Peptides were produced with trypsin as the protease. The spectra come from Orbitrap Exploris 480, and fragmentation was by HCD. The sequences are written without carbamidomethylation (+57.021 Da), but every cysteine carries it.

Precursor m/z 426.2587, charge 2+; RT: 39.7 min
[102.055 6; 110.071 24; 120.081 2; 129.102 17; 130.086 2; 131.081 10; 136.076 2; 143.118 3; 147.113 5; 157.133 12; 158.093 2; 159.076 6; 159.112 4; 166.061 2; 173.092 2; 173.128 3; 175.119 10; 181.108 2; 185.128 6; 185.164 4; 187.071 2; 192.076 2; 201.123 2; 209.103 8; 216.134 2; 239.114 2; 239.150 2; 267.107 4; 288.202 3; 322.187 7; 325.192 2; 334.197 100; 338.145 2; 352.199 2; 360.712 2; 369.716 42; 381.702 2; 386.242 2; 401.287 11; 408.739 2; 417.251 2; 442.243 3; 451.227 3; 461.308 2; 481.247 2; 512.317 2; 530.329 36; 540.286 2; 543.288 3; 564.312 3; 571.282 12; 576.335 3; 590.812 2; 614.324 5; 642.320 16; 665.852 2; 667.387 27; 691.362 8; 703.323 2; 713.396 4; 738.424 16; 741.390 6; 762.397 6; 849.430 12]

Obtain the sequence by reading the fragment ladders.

The precursor, m/z 426.2587 with charge state 2+, has neutral mass 850.503 Da.

From the C-terminus, the y series, with water plus one proton (19.018) as its origin:
y1 175.119: +156.101 = R
y2 288.202: +113.083 = L/I
y3 401.287: +113.085 = L/I
y4 530.329: +129.042 = E
y5 667.387: +137.058 = H
y6 738.424: +71.037 = A
Remainder from the last y ion to MH+: 113.09 = L/I

The b series is read from the N-terminus and starts from a proton (1.007):
b2 185.128: +184.121 = a gap that fits A + L/I (order open)
b3 322.187: +137.059 = H
b4 451.227: +129.040 = E
b5 564.312: +113.085 = L/I
Spacing between the final b ion and MH+ minus water: 269.19 = a gap that fits L/I + R (order open)

The spectrum matches IAHELLR, whose calculated mass is 850.502 Da. The masses do not tell L from I, so that choice is not read from the ladders.

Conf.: very high
Marked peaks: 175.119 -> y1 +R, 288.202 -> y2 +L, 401.287 -> y3 +L, 530.329 -> y4 +E, 667.387 -> y5 +H, 334.197 -> y5(2+), 738.424 -> y6 +A, 369.716 -> y6(2+), 185.128 -> b2 +IA, 322.187 -> b3 +H, 451.227 -> b4 +E, 564.312 -> b5 +L, 158.093 -> y1-17, 512.317 -> y4-18, 325.192 -> y5-18(2+), 360.712 -> y6-18(2+), 157.133 -> a2, 417.251 -> prec-18(2+), 181.108 -> int AH-28, 209.103 -> int AH, 239.114 -> int HE-28, 267.107 -> int HE, 338.145 -> int AHE, 102.055 -> E immonium, 110.071 -> H immonium
Apparently also in the isolation window: VRGEEAVISADDSKVK, charge 4, m/z 426.48; its peaks: 147.113 -> y1, 442.243 -> b4, 461.308 -> y4, 571.282 -> b5, 576.335 -> y5, 642.320 -> b6, 691.362 -> y6, 741.390 -> b7, 762.397 -> y7, 849.430 -> y8